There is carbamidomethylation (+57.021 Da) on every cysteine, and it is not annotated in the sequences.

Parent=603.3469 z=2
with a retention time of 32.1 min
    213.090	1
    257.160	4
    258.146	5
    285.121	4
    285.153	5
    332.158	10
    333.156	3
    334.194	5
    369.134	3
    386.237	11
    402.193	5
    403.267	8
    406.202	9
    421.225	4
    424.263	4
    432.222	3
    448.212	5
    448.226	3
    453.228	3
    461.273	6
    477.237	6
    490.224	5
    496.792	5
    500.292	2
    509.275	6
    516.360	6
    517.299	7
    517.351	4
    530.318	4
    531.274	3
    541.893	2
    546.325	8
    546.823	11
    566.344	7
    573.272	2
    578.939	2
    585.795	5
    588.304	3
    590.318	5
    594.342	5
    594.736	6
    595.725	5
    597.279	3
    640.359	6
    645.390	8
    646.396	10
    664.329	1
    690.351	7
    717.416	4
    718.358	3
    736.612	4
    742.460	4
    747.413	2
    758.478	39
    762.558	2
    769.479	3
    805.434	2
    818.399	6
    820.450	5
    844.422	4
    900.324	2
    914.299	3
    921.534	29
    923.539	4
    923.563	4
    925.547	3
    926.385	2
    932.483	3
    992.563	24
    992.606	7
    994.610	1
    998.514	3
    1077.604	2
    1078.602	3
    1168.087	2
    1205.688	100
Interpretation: GGVAYIEIQKK, probability 0.99
Monoisotopic mass: 1204.6816 Da | Mass error: -1.9 ppm | Bonds covered: 7 of 10 | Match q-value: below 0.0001 | From protein: Hypothetical lipoprotein (Fjoh_2679, A5FGG2) | Precursor neutral mass: 1204.679 Da
Peak annotations: {"y3": 403.267, "y4": 516.360, "y5": 645.390, "y6": 758.478, "y7": 921.534, "y7^2": 461.273, "y8": 992.563, "y8^2": 496.792, "y9^2": 546.325, "b4": 285.153, "b5": 448.212, "b7": 690.351, "y3-NH3": 386.237, "a4": 257.160, "parent-H2O^2": 594.342, "parent": 1205.688, "int. AYIE": 477.237}

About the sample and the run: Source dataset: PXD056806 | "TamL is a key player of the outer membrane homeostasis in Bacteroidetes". The sample was sourced from Flavobacterium johnsoniae. Recorded for this sample: medium: CYE medium. Proteolysis was carried out with trypsin. Source instrument: timsTOF Pro.